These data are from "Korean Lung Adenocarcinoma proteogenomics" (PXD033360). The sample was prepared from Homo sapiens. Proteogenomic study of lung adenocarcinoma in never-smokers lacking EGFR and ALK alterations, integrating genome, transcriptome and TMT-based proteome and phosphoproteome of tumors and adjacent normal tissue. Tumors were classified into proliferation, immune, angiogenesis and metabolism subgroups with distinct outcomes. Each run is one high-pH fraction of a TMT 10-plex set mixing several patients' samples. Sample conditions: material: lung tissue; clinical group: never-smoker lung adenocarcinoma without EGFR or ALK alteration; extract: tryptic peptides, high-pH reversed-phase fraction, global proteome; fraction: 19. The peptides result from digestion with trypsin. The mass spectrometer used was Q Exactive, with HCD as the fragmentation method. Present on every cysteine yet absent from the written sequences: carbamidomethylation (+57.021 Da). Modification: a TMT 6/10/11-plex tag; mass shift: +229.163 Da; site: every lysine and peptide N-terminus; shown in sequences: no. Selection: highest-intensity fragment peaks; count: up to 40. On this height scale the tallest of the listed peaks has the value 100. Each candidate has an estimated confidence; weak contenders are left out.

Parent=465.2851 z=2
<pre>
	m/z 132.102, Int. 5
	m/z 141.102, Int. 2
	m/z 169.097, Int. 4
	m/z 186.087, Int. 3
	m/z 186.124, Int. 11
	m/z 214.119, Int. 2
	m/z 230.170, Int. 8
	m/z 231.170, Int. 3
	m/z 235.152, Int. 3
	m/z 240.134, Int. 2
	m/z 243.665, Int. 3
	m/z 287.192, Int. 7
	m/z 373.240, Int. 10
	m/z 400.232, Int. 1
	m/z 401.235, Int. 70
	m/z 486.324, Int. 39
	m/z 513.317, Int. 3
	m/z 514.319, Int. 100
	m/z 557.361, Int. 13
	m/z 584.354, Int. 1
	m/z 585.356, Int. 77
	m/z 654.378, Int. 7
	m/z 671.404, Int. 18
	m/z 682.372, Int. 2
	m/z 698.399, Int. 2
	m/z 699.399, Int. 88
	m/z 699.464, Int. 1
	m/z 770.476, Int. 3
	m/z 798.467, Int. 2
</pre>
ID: GNLANVI
Certainty: 0.99
Alternative assignments: none close
Mods: only the fixed ones
Error: +1.3 ppm
Cleavages seen: 6 of 6
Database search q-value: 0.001
Measured neutral mass: 928.556 Da
Order taken from the database: none
Ion assignments: 514.319 b3, 699.399 b5, 585.356 b4, 401.235 b2, 486.324 a3, 671.404 a5, 557.361 a4, 186.124 internal NV-CO, 373.240 a2, 230.170 intact tag, 287.192 b1, 132.102 y1, 231.170 y2, 186.087 internal AN, 770.476 a6, 214.119 internal NV, 682.372 b5-NH3, 798.467 b6